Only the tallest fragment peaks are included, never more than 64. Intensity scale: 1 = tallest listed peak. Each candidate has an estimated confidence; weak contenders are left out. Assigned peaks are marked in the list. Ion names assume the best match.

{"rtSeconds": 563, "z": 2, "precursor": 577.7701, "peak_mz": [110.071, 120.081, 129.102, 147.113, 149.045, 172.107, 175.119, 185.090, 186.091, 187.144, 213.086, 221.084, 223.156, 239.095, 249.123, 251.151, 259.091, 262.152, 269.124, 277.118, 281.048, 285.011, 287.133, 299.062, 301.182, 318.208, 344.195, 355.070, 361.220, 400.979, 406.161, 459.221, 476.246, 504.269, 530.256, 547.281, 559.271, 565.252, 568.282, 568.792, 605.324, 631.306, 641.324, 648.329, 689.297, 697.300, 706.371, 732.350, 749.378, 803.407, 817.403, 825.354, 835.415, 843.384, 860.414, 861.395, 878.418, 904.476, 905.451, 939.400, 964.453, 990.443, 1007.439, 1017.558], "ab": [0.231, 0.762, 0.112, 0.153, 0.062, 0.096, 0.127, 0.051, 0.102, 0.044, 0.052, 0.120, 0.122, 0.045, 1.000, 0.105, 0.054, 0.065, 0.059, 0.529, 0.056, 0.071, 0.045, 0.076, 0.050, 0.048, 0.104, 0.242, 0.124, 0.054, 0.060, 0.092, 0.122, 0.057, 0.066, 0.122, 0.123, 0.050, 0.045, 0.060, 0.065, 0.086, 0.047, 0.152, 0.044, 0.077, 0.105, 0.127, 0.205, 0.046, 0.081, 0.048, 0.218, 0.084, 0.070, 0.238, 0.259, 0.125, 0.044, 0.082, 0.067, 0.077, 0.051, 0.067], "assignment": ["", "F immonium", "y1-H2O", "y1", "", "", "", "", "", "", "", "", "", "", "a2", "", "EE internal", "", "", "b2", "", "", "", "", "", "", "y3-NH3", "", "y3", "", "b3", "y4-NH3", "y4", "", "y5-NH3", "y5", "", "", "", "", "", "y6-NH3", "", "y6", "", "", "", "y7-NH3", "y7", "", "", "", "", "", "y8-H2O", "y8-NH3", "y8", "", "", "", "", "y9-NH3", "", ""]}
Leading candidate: FEETTADGR[+0.9840]K (toss-up)

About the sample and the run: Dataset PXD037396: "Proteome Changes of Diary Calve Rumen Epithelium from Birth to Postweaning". Sampled organism(s): Bos taurus. Sample details: strain: Holstein; material: rumen epithelium. Protein digestion was performed with trypsin. The instrument in this experiment was Q Exactive HF; ions were fragmented by HCD.